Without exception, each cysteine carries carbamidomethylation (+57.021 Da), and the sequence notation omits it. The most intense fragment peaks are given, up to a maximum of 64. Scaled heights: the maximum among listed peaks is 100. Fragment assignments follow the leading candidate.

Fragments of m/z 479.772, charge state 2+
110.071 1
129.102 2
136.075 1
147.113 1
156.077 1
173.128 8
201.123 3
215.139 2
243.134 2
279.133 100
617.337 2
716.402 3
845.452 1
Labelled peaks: 215.139 a2; 243.134 b2; 617.337 y5; 716.402 y6; 845.452 y7
Candidate: IEVTNLNR
Assignment confidence: good, 90%
Other contenders: none found
Share of listed intensity explained: 8%
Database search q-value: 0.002
Neutral mass: 957.529 Da
Order not shown by the fragments: T4-R8

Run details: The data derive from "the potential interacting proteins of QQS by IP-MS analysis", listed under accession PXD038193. Sample: Arabidopsis thaliana. Sample conditions: material: anthers; time: flower stage 12-15; genotype: QQS overexpression (35S:QQS-Flag); extract: anti-FLAG immunoprecipitation. Digestion: trypsin. Instrument: LTQ (fragmentation by HCD).